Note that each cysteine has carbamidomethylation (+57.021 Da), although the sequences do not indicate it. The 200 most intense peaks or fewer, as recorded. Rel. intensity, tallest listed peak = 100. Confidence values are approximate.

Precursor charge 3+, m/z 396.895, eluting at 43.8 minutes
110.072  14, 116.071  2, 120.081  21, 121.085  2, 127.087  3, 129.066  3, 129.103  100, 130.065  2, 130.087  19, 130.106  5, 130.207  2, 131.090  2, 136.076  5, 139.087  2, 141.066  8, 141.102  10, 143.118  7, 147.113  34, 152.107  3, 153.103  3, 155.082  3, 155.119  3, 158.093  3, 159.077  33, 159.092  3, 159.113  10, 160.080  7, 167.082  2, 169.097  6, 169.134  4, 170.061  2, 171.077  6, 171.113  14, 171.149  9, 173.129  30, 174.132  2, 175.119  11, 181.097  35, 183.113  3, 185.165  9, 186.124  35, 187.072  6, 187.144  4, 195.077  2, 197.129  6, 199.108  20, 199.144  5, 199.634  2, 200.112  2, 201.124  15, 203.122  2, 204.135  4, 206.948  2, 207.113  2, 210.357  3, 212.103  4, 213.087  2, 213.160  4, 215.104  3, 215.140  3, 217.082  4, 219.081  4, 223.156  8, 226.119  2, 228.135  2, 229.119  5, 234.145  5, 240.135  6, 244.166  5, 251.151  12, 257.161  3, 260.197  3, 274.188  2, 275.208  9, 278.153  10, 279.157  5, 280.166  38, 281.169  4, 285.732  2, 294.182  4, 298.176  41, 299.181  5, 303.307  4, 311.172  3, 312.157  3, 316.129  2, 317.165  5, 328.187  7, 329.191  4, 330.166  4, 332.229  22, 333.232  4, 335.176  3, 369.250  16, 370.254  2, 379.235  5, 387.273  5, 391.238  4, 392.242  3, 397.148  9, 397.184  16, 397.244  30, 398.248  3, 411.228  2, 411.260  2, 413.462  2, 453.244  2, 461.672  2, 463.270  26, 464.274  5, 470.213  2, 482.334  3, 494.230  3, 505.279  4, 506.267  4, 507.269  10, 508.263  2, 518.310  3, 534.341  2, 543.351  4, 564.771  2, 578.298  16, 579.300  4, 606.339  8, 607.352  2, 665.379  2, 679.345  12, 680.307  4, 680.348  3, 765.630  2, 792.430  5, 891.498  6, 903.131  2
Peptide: PTVVLTDMGKK (0.99)
Molecular formula: C52H93N13O16S
Calculated mass: 1187.6584 Da
Organism: Mus musculus
Observed mass: 1187.663 Da
Matched peaks:
y(1)-H2O: 129.103
y(1)-NH3: 130.087
y(1)-H2O M+1: 130.106
y(1)-NH3 M+1: 131.090
y(1): 147.113
a(2): 171.113
b(2)-H2O: 181.097
b(2): 199.108
b(2) M+1: 200.112
y(2): 275.208
b(3)-H2O: 280.166
b(3)-H2O M+1: 281.169
b(3): 298.176
b(3) M+1: 299.181
internal LTD-H2O: 312.157
internal MGK: 317.165
internal LTD: 330.166
y(3): 332.229
y(3) M+1: 333.232
b(4)-H2O: 379.235
y(4): 463.270
y(4) M+1: 464.274
y(5): 578.298
y(5) M+1: 579.300
y(6): 679.345
y(6) M+1: 680.348
y(7): 792.430
y(8): 891.498

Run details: Source organism: Mus musculus. Recorded for this sample: strain: C57BL/6J; material: isolated lung alveolar type 2 cells; genotype: Sftpc I73T knock-in with Emc3 deletion in AT2 cells (I73T/CreERT;Emc3 flox/flox). Cleavage enzyme: trypsin. Fragmentation: HCD; instrument: Q Exactive HF.